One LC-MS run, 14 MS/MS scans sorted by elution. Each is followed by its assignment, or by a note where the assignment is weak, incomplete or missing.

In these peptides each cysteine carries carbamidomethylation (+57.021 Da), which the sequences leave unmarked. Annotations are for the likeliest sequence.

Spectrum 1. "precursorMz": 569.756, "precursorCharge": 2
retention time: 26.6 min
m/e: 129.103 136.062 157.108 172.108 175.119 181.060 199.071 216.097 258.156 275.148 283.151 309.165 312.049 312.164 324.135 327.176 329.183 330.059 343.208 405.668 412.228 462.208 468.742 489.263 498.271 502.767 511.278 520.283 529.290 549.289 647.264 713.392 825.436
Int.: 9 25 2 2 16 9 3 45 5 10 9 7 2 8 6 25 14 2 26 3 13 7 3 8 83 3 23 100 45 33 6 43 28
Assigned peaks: 175.119 (y1); 343.208 (y3); 647.264 (y5); 324.135 (y5^2); 405.668 (y6^2); 462.208 (y7^2); 216.097 (b2); 329.183 (b3); 157.108 (y1-H2O); 412.228 (y4-H3PO4); 549.289 (y5-H3PO4); 275.148 (y5-H3PO4^2); 825.436 (y7-H3PO4); 199.071 (b2-NH3)
Proposed peptide: SQLYHS[Phospho]PAR 99%

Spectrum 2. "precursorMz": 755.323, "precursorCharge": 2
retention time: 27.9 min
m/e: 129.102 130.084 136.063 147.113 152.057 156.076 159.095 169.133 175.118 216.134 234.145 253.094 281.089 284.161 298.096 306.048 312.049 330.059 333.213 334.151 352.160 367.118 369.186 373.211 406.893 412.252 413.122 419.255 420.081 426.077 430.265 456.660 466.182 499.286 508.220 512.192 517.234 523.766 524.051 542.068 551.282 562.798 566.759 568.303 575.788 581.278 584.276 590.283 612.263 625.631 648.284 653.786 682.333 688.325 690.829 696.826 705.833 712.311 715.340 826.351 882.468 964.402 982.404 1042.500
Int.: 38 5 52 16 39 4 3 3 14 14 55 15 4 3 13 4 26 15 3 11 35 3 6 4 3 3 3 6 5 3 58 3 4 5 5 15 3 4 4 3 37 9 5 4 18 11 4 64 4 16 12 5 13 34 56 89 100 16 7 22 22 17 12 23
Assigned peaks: 147.113 (y1); 234.145 (y2); 333.213 (y3); 430.265 (y4); 352.160 (b3); 512.192 (b4); 712.311 (b6); 826.351 (b7); 129.102 (y1-H2O); 216.134 (y2-H2O); 412.252 (y4-H2O); 499.286 (y5-H3PO4); 334.151 (b3-H2O); 982.404 (b9-H3PO4); 284.161 (int(PVS)); 413.122 (int(DHC))
Proposed peptide: VDHCSLNSS[Phospho]PVSK 85% or VDHCSLNS[Phospho]SPVSK 10%
The peaks do not settle the modification site.

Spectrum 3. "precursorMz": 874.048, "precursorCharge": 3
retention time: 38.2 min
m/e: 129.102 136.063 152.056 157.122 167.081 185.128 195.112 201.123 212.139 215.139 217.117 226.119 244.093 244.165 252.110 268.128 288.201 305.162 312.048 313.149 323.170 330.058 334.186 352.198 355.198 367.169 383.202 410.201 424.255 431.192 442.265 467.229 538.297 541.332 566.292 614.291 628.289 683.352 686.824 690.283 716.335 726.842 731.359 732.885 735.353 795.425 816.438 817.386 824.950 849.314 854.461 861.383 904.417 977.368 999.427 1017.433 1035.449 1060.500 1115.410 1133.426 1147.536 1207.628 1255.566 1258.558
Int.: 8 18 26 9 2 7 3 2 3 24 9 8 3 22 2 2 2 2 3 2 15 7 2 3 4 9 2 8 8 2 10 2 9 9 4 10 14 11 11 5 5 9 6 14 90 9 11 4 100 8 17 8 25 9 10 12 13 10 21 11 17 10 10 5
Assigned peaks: 215.139 (y2); 352.198 (y3); 716.335 (y6); 817.386 (y7); 904.417 (y8); 1060.500 (y10); 1147.536 (y11); 686.824 (y13^2); 735.353 (y14^2); 367.169 (b3); 849.314 (b7); 977.368 (b8); 334.186 (y3-H2O); 1258.558 (y12-NH3); 726.842 (y14-NH3^2); 1133.426 (b10-H2O); 313.149 (int(PQS)); 323.170 (int(PPQ)); 410.201 (int(SPPQ)); 566.292 (int(PPQSGV))
Proposed peptide: TQHSS[Phospho]LDQSSPPQSGVSTSYNHPV 50% or TQHS[Phospho]SLDQSSPPQSGVSTSYNHPV 45%
The peaks do not settle the modification site.

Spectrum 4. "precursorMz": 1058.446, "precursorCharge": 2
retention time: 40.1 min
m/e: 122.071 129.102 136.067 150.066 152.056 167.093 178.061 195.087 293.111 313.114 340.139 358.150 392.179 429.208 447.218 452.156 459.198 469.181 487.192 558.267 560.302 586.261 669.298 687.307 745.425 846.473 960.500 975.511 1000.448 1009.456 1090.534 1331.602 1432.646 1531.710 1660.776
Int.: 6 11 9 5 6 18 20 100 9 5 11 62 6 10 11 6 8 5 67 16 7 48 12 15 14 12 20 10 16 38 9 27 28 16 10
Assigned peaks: 447.218 (y5); 560.302 (y6); 745.425 (y8); 846.473 (y9); 975.511 (y10); 1090.534 (y11); 195.087 (b2); 358.150 (b3); 487.192 (b4); 586.261 (b5); 687.307 (b6); 429.208 (y5-H2O); 1331.602 (y14-H3PO4); 1432.646 (y15-H3PO4); 1531.710 (y16-H3PO4); 340.139 (b3-H2O); 469.181 (b4-H2O); 669.298 (b6-H2O); 167.093 (a2); 459.198 (a4); 558.267 (a5); 1009.456 (precursor-H3PO4^2); 293.111 (int(YE)); 392.179 (int(YEV))
Proposed peptide: GHYEVTGS[Phospho]DDETGKLQGSGV 95%

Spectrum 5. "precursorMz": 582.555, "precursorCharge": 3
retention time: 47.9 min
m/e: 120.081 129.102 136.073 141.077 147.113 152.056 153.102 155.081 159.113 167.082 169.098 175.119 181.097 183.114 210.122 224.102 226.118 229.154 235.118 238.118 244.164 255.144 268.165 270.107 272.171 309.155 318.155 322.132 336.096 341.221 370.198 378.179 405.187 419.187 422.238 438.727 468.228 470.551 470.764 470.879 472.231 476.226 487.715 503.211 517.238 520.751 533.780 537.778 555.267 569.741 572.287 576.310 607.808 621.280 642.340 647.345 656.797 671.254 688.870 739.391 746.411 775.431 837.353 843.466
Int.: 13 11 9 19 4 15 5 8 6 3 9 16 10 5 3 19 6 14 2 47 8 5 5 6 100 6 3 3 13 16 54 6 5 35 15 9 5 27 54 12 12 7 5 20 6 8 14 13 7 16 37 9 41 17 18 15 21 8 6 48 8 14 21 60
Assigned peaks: 175.119 (y1); 272.171 (y2); 419.187 (y7^2); 487.715 (y8^2); 503.211 (y13^3); 336.096 (b3); 255.144 (y2-NH3); 472.231 (y4-H3PO4); 642.340 (y6-H3PO4); 739.391 (y7-H3PO4); 370.198 (y7-H3PO4^2); 438.727 (y8-H3PO4^2); 537.778 (y10-H3PO4^2); 621.280 (y11-H3PO4^2); 656.797 (y12-H3PO4^2); 238.118 (b3-H3PO4); 309.155 (b4-H3PO4); 155.081 (int(PG)); 169.098 (int(AP)); 235.118 (int(HP)); 268.165 (int(PGL)); 671.254 (int(PAS[Phospho]PTH))
Proposed peptide: S[Phospho]APAS[Phospho]PTHPGLMS[Phospho]PR 95%

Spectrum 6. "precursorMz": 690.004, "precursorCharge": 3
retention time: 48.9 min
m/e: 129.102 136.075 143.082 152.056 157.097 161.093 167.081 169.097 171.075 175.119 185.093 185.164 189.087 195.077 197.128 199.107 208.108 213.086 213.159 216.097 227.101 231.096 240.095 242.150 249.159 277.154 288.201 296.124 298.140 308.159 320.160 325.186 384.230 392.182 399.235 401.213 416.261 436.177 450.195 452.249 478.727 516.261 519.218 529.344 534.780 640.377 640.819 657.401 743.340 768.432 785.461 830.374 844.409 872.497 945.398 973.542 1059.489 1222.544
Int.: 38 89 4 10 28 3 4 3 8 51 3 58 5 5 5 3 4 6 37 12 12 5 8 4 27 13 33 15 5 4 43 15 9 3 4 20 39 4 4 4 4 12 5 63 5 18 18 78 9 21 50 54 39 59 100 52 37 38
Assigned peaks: 175.119 (y1); 288.201 (y2); 416.261 (y3); 529.344 (y4); 657.401 (y5); 785.461 (y6); 872.497 (y7); 973.542 (y8); 213.159 (b2); 399.235 (y3-NH3); 640.377 (y5-NH3); 768.432 (y6-NH3); 185.164 (a2); 161.093 (int(TS-CO)); 171.075 (int(TS-H2O)); 189.087 (int(TS)); 199.107 (int(PE-CO)); 213.086 (int(TE-H2O)); 216.097 (int(SQ)); 227.101 (int(PE)); 231.096 (int(TE)); 242.150 (int(QL)); 298.140 (int(PEA))
Proposed peptide: VLTSS[Phospho]PEATETSQQLQLR 60% or VLTS[Phospho]SPEATETSQQLQLR 20% or VLTSSPEAT[Phospho]ETSQQLQLR 15% or VLT[Phospho]SSPEATETSQQLQLR 5%
The peaks do not settle the modification site.

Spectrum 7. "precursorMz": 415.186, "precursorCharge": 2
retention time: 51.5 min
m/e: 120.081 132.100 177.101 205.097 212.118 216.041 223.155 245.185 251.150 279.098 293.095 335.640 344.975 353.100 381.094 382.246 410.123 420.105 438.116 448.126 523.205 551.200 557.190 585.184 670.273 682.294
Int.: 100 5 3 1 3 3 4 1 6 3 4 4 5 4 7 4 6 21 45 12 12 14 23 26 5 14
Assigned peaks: none made
Proposed peptide: no confident match

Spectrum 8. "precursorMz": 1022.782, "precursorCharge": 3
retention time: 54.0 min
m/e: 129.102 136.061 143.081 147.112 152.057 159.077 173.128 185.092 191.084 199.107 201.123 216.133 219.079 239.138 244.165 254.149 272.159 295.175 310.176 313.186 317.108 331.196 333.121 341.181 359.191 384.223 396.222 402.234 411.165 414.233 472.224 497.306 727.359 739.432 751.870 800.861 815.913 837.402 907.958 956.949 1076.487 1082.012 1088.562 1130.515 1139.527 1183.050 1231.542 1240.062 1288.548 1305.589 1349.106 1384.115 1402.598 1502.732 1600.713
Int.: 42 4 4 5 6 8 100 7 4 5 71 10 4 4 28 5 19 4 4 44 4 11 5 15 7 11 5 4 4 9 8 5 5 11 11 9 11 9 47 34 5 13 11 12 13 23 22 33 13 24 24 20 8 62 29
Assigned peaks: 147.112 (y1); 244.165 (y2); 411.165 (y3); 837.402 (y7); 1402.598 (y12); 1600.713 (y14); 800.861 (y14^2); 956.949 (y17^2); 201.123 (b2); 272.159 (b3); 359.191 (b4); 129.102 (y1-H2O); 313.186 (y3-H3PO4); 384.223 (y4-H3PO4); 497.306 (y5-H3PO4); 739.432 (y7-H3PO4); 1088.562 (y10-H3PO4); 1502.732 (y14-H3PO4); 751.870 (y14-H3PO4^2); 815.913 (y15-H3PO4^2); 907.958 (y17-H3PO4^2); 1082.012 (y20-H3PO4^2); 1139.527 (y21-H3PO4^2); 1183.050 (y22-H3PO4^2); 1240.062 (y23-H3PO4^2); 1305.589 (y24-H3PO4^2); 1349.106 (y25-H3PO4^2); 254.149 (b3-H2O); 341.181 (b4-H2O); 472.224 (b5-H2O); 173.128 (a2); 331.196 (a4); 159.077 (int(AS)); 185.092 (int(PS)); 191.084 (int(SM-CO)); 199.107 (int(TP)); 216.133 (int(SK)); 219.079 (int(SM)); 317.108 (int(NSD)); 333.121 (int(SMN)); 414.233 (int(TPSK))
Proposed peptide: SLASMNSDCSTPSKPTSESFDLELAS[Phospho]PK 99%

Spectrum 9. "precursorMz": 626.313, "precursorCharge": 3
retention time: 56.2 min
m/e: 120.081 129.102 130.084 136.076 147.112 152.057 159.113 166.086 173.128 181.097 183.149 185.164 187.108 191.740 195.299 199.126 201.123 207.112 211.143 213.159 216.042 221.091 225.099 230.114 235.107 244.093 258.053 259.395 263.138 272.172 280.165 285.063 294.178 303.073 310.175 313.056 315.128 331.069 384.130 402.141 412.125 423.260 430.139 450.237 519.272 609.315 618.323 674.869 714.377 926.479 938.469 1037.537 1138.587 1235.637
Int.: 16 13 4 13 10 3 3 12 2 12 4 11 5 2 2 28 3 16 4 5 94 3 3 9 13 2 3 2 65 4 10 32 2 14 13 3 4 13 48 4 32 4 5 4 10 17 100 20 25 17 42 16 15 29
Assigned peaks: 147.112 (y1); 310.175 (y2); 423.260 (y3); 714.377 (y6); 938.469 (y8); 1037.537 (y9); 519.272 (y9^2); 1138.587 (y10); 1235.637 (y11); 618.323 (y11^2); 674.869 (y12^2); 331.069 (b2); 430.139 (b3); 129.102 (y1-H2O); 130.084 (y1-NH3); 609.315 (y11-H2O^2); 313.056 (b2-H2O); 412.125 (b3-H2O); 216.042 (a1); 303.073 (a2); 402.141 (a3); 159.113 (int(SV-CO)); 173.128 (int(TV-CO)); 183.149 (int(LP-CO)); 185.164 (int(VL-CO)); 187.108 (int(SV)); 201.123 (int(TV)); 211.143 (int(LP)); 213.159 (int(VL)); 225.099 (int(SH)); 120.081 (imm F); 136.076 (imm Y)
Proposed peptide: Y[Phospho]SVVLPTVSHSGFLYK 75% or YS[Phospho]VVLPTVSHSGFLYK 25%
The peaks do not settle the modification site.

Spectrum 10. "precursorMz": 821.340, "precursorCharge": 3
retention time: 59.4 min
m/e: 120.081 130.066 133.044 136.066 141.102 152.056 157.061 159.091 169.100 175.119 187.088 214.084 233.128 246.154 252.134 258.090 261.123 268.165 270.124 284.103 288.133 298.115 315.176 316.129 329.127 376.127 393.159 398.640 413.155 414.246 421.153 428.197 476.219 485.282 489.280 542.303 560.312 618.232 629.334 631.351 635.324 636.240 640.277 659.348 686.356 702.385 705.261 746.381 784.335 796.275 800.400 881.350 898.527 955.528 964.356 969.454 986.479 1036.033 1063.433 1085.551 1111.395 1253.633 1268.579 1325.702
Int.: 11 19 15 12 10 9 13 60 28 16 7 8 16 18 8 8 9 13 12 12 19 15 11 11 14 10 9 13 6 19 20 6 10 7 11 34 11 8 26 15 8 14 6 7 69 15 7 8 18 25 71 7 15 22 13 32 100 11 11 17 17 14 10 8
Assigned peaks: 175.119 (y1); 246.154 (y2); 413.155 (y3); 640.277 (y6); 784.335 (y8); 316.129 (b2); 1111.395 (b8); 315.176 (y3-H3PO4); 414.246 (y4-H3PO4); 485.282 (y5-H3PO4); 542.303 (y6-H3PO4); 629.334 (y7-H3PO4); 686.356 (y8-H3PO4); 800.400 (y9-H3PO4); 881.350 (y9-NH3); 986.479 (y10-H3PO4); 1085.551 (y11-H3PO4); 1253.633 (y13-H3PO4); 298.115 (b2-H2O); 288.133 (a2); 233.128 (int(PY-CO)); 258.090 (int(CP)); 261.123 (int(PY)); 268.165 (int(PAV)); 329.127 (int(CPA)); 376.127 (int(CSQ)); 421.153 (int(PYC)); 428.197 (int(CPAV)); 636.240 (int(PYCSQ)); 796.275 (int(PYCSQC)); 133.044 (imm C(cam)); 159.091 (imm W)
Proposed peptide: EWPYCSQCPAVWNGSGAVS[Phospho]AR 99%

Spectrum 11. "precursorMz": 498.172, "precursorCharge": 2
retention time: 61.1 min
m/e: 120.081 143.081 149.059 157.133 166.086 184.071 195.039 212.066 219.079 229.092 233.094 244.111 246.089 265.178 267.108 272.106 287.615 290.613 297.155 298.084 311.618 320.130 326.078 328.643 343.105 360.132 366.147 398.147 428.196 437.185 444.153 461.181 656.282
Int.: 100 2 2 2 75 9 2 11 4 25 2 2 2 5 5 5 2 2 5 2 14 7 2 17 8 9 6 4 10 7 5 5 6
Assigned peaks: 166.086 (y1); 229.092 (b2); 360.132 (b3); 461.181 (b4); 366.147 (y3-H3PO4); 437.185 (y4-H3PO4); 212.066 (b2-NH3); 343.105 (b3-NH3); 444.153 (b4-NH3); 233.094 (int(MT)); 246.089 (int(NM)); 120.081 (imm F)
Proposed peptide: NNMTAS[Phospho]MF 99%

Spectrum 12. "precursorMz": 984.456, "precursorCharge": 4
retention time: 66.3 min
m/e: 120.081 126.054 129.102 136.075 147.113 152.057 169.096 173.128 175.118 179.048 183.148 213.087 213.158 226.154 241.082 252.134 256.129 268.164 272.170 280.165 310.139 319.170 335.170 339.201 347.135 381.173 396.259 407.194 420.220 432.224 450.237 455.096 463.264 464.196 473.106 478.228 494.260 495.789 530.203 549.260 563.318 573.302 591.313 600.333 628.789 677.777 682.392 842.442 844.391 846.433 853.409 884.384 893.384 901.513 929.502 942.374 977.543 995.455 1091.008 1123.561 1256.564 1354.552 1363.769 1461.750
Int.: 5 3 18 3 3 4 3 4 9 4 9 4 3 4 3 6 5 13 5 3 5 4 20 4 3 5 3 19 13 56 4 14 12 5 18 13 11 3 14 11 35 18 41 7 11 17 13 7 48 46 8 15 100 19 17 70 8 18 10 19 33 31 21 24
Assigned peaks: 175.118 (y1); 319.170 (y3); 420.220 (y4); 549.260 (y5); 846.433 (y8); 1354.552 (y12); 677.777 (y12^2); 942.374 (y17^2); 226.154 (b2); 1123.561 (b11); 1461.750 (b15); 1256.564 (y12-H3PO4); 628.789 (y12-H3PO4^2); 893.384 (y17-H3PO4^2); 463.264 (b5-H3PO4); 1363.769 (b15-H3PO4); 682.392 (b15-H3PO4^2); 977.543 (b21-H3PO4^2); 169.096 (int(AP)); 213.087 (int(PD)); 252.134 (int(PPG)); 256.129 (int(PSA)); 268.164 (int(PLG)); 310.139 (int(PPD)); 339.201 (int(PLGA)); 381.173 (int(PPDA)); 407.194 (int(PPPD)); 450.237 (int(PPPSA)); 478.228 (int(PPPDA)); 494.260 (int(PPDAL)); 530.203 (int(PPGT[Phospho]P)); 563.318 (int(PPPSAL)); 591.313 (int(PPPDAL))
Proposed peptide: KPPGT[Phospho]PPPSALPLGAPPPDALPPGPT[Phospho]PEDS[Phospho]PSLETGSR 55% or KPPGTPPPS[Phospho]ALPLGAPPPDALPPGPT[Phospho]PEDS[Phospho]PSLETGSR 25%
The peaks do not settle the modification site.

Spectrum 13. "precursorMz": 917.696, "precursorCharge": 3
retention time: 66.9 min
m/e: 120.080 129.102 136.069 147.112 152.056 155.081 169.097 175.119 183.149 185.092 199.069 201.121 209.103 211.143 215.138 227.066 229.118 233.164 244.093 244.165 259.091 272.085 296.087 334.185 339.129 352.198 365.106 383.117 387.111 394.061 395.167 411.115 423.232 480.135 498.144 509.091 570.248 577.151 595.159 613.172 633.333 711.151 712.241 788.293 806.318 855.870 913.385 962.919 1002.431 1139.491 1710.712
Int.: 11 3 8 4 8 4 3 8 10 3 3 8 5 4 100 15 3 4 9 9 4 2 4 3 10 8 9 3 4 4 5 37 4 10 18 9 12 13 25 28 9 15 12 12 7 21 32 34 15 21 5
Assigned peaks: 215.138 (y2); 352.198 (y3); 423.232 (y4); 1002.431 (y9); 1139.491 (y10); 570.248 (y10^2); 855.870 (y15^2); 913.385 (y16^2); 962.919 (y17^2); 244.093 (b2); 334.185 (y3-H2O); 227.066 (b2-NH3); 394.061 (b3-NH3); 509.091 (b4-NH3); 711.151 (b6-NH3); 201.121 (int(DI-CO)); 209.103 (int(AH)); 229.118 (int(DI)); 259.091 (int(EE)); 395.167 (int(GEAH)); 120.080 (imm F)
Proposed peptide: QDS[Phospho]DSDVVDIEEAEHDFMGEAHPV 80% or QDSDS[Phospho]DVVDIEEAEHDFMGEAHPV 10%
The peaks do not settle the modification site.

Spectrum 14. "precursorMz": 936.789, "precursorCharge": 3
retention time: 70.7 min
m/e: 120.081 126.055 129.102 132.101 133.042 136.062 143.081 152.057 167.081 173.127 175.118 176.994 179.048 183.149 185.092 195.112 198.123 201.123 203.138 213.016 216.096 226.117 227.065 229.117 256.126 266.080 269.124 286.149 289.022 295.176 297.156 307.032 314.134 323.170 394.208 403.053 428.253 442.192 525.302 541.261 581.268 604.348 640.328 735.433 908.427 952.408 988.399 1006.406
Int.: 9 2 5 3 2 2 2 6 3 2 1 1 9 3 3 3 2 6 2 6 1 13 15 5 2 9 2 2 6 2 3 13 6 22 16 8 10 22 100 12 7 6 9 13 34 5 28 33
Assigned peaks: 132.101 (y1); 203.138 (y2); 428.253 (y4); 525.302 (y5); 735.433 (y7); 286.149 (b2); 1006.406 (b8); 952.408 (b16^2); 269.124 (b2-NH3); 581.268 (b5-H3PO4); 908.427 (b8-H3PO4); 988.399 (b8-H2O); 167.081 (int(PS-H2O)); 185.092 (int(PS)); 195.112 (int(PP)); 198.123 (int(PQ-CO)); 201.123 (int(VE-CO)); 226.117 (int(PQ)); 229.117 (int(VE)); 297.156 (int(PQA)); 314.134 (int(PSE)); 323.170 (int(PPQ)); 394.208 (int(PPQA)); 442.192 (int(PSEQ)); 541.261 (int(PSEQV)); 640.328 (int(PSEQVV))
Proposed peptide: ERPES[Phospho]PMVPSEQVVEEAVPLPPQAL 90%

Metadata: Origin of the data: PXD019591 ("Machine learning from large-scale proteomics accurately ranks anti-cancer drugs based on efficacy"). Sample from Homo sapiens. Recorded for this sample: material: cancer cell line. Digestion protease: trypsin. The mass spectrometer used for acquisition was Q Exactive Plus.